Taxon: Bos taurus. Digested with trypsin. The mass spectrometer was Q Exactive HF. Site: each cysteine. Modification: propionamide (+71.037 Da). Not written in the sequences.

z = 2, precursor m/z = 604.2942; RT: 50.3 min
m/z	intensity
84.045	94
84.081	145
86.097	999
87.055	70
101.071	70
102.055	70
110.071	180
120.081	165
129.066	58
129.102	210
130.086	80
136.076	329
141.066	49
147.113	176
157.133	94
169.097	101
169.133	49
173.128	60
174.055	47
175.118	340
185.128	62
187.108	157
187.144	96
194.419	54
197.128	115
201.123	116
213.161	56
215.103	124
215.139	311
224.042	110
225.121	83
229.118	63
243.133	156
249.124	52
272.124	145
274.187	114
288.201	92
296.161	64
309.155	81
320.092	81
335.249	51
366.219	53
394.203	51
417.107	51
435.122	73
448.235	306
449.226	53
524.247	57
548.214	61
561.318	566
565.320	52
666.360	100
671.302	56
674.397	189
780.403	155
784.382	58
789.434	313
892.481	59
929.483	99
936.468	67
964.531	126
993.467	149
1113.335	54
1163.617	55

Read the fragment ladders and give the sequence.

The neutral mass of the precursor (m/z 604.2942, 2+) is 1206.574 Da.

y ions read from the C-terminal end; the starting point is water plus a proton (19.018):
y1 175.118: +156.100 = R
y2 274.187: +99.069 = V
y3 448.235: +174.048 = C(+71.04)
y4 561.318: +113.083 = L/I
y5 674.397: +113.079 = L/I
y6 789.434: +115.037 = D
y7 936.468: +147.034 = M(+15.99)
Gap from the last y ion to MH+: 271.11 = maybe C(+71.04) + P, or D + R; order not shown

From the N-terminus, the b series, with one proton (1.007) as its origin:
b2 215.103: +214.096 = maybe D + V; order not shown
b3 272.124: +57.021 = G

Sequence with mass gaps: (214.096 Da)GM[Oxidation]DLLCVR. Mass does not tell L from I, so L stands for either.

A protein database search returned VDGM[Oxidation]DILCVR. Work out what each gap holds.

- VD: calculated 214.095, observed 214.096
Calculated mass 1206.574 Da; observed 1206.574 Da.

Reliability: secure
Peak assignments: 175.12 y1 | 274.19 y2 | 448.24 y3 | 561.32 y4 | 674.40 y5 | 789.43 y6 | 936.47 y7 | 993.47 y8 | 215.10 b2 | 272.12 b3 | 929.48 y8-CH4SO | 187.11 a2 | 201.12 DI-CO internal | 229.12 DI internal | 320.09 DGM[Oxidation] internal | 86.10 imm(L/I)